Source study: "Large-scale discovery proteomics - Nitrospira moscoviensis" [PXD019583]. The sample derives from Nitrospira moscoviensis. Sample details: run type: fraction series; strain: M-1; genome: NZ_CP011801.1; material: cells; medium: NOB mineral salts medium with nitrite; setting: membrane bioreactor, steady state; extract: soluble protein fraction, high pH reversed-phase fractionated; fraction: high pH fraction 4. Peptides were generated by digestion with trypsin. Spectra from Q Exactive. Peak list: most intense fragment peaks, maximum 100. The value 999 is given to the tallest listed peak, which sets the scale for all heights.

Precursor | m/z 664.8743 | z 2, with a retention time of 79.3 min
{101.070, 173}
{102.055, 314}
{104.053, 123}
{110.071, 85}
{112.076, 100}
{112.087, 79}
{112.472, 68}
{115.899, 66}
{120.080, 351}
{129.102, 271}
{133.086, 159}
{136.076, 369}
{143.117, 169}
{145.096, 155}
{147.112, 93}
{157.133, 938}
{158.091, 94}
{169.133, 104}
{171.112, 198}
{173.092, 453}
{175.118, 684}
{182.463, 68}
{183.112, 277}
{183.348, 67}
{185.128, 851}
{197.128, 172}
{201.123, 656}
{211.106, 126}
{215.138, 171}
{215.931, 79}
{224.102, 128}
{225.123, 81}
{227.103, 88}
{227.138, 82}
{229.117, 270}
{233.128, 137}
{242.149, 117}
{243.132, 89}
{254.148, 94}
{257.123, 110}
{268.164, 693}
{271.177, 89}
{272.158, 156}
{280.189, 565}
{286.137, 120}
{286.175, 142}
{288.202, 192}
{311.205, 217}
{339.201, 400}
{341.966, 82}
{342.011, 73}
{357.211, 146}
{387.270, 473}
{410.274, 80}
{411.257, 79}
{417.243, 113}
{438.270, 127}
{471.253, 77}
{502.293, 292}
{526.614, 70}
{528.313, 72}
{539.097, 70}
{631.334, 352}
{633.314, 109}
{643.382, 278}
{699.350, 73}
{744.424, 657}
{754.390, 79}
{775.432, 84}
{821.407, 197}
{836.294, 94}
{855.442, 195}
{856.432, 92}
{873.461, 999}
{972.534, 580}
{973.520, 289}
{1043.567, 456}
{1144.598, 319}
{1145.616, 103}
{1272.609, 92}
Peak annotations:
175.118	y1+
288.202	y2+
387.270	y3+
502.293	y4+
631.334	y5+
744.424	y6+
873.461	y7+
972.534	y8+
1043.567	y9+
185.128	b2+
286.175	b3+
357.211	b4+
158.091	y1-NH3+
271.177	y2-NH3+
855.442	y7-H2O+
856.432	y7-NH3+
268.164	b3-H2O+
339.201	b4-H2O+
438.270	b5-H2O+
157.133	a2+
143.117	internal AV-CO
145.096	internal TA-CO
171.112	internal AV
173.092	internal TA
197.128	internal LT-H2O
201.123	internal VE-CO
211.106	internal VE-H2O
215.138	internal LT
225.123	internal EI-H2O
229.117	internal VE
243.132	internal EI
254.148	internal TAV-H2O
272.158	internal TAV
102.055	imm E
112.087	imm R-NH3
Likeliest peptide: ALTAVEIEDVLR (99%)
Mods: none
Molecular formula: C58H101N15O20
Theoretical neutral mass: 1327.7347 Da
Precursor error: -0.5 ppm
Matched intensity: 64%
Bonds covered: 10 of 11
Protein match: NFACT RNA-binding domain-containing protein (NITMOv2_3667, A0A0K2GGU2)
Residues: 2-13
Species: Nitrospira moscoviensis
Measured neutral mass: 1327.734 Da